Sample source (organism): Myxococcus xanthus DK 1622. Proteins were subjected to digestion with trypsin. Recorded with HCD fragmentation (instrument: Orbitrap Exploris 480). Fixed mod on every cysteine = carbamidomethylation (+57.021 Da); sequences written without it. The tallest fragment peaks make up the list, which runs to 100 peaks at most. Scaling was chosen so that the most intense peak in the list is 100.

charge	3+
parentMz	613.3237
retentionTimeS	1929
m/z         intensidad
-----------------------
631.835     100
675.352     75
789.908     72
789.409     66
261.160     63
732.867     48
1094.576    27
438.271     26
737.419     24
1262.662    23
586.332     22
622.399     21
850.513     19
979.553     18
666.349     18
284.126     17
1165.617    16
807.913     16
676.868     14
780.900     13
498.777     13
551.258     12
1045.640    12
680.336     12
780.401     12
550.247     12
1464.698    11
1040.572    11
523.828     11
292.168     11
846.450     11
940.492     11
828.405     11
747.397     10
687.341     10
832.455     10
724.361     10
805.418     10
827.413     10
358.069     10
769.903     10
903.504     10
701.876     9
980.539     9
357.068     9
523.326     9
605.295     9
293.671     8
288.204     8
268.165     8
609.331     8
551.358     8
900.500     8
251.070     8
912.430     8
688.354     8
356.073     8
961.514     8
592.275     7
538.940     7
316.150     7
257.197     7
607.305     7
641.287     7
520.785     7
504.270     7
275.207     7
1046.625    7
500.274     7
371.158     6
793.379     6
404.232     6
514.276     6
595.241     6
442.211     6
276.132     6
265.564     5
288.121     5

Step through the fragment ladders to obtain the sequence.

The precursor is at m/z 613.3237, its charge is 3+, and its neutral mass is 1836.949 Da.

Beginning at water plus a proton (19.018), read the y ions from the C-terminus:
y2 275.207: +256.189 = maybe K + K
y3 438.271: +163.064 = Y
y4 551.358: +113.087 = L/I
y5 622.399: +71.041 = A
y6 737.419: +115.020 = D
y7 850.513: +113.094 = L/I
y8 979.553: +129.040 = E
y9 1094.576: +115.023 = D
y10 1165.617: +71.041 = A
y11 1262.662: +97.045 = P
Last y ion to MH+: 575.29 = a gap (residues unknown)

So far the sequence reads <gap 575.29>PADELDALY<gap 256.189>, with masses in place of the unread parts. Each L may be isoleucine.

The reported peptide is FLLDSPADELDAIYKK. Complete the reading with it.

- FLLDS: calculated 575.296, observed 575.29
- KK: calculated 256.190, observed 256.189
Whole peptide: calculated 1836.951 Da, measured 1836.949.

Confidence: confident, 99%
Fragment assignments:
631.835  y11^2
675.352  y12^2
789.908  y14^2 isotope
789.409  y14^2
261.160  b2
732.867  y13^2
1094.576  y9
438.271  y3
737.419  y6
1262.662  y11
622.399  y5
850.513  y7
979.553  y8
666.349  y12-18^2
284.126  int(PAD)
1165.617  y10
780.900  y14-17^2
780.401  y14-18^2
292.168  int(YK)
724.361  y13-17^2
551.358  y4
316.150  int(LDS)
257.197  y2-18
275.207  y2
371.158  int(DSPA)